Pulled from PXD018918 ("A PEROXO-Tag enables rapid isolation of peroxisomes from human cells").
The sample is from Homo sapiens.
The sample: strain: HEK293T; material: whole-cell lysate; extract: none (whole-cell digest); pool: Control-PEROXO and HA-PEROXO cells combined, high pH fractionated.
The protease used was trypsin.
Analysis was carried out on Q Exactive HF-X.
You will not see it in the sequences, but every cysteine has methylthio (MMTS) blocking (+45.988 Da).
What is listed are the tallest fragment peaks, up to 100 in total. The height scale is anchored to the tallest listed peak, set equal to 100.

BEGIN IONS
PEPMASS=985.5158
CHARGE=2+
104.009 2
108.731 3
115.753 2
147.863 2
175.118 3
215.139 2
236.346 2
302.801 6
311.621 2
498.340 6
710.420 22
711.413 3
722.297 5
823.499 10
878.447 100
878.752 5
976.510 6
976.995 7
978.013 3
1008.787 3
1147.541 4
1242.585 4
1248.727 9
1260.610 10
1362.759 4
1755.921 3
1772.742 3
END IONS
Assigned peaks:
- y1 +R, 175.12
- y4 +PLL, 498.34
- y6 +PD, 710.42
- y7 +L, 823.50
- y11, 1248.73
- y12 +N, 1362.76
- y15++ +PCF, 878.45
- b2 +TI, 215.14
- b6, 722.30
- b10, 1147.54
- b11 +L, 1260.61
- b11-H2O, 1242.59
- precursor-H2O++, 976.51
- precursor-NH3++, 977.00
Potential peptides:
1. TIPCFNPNTLLPDPLLR	90%
Modifications: only the fixed ones
Formula: C89H144N22O24S2
Calculated mass: 1969.0165 Da
Matched intensity: 84%
From protein: Carbonic anhydrase-related protein (CA8, P35219)
Location: 197-213
Species: Homo sapiens